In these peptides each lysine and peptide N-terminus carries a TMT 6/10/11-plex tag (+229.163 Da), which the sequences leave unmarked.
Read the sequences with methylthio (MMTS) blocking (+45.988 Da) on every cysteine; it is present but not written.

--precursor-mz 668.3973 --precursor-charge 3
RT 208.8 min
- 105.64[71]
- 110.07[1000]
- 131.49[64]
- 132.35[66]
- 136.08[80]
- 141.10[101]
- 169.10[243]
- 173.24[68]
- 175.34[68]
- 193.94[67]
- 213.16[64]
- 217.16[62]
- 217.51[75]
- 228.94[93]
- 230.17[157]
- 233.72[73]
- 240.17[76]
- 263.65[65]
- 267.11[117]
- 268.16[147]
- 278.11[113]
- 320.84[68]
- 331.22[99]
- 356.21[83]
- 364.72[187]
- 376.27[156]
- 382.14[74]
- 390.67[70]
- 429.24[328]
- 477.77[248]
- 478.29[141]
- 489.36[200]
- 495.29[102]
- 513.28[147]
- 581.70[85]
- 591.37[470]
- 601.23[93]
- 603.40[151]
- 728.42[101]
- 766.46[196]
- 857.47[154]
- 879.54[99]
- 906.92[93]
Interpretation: TFLHEPAVLYNLK (confidence 99%)
Mods: only the fixed ones; Calculated mass: 2002.1657 Da; Error: +2.2 ppm; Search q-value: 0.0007; Specificity: one end was not made by the enzyme
Annotated peaks:
110.07 immonium H
136.08 immonium Y
141.10 int. PA-CO
169.10 int. PA
213.16 int. VL
230.17 intact tag
267.11 int. HE
268.16 int. PAV
278.11 int. YN
331.22 b1
364.72 b4²⁺
376.27 y1
429.24 b5²⁺
477.77 b6²⁺
478.29 b2
489.36 y2
513.28 b7²⁺
591.37 b3
603.40 y3
728.42 b4
766.46 y4
857.47 b5
879.54 y5

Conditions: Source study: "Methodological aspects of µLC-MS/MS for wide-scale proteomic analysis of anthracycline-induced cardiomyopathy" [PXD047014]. The biological source of the sample is Oryctolagus cuniculus. The peptides come from proteins digested with trypsin. The peptide ions were fragmented by HCD; the mass spectrometer was Q Exactive.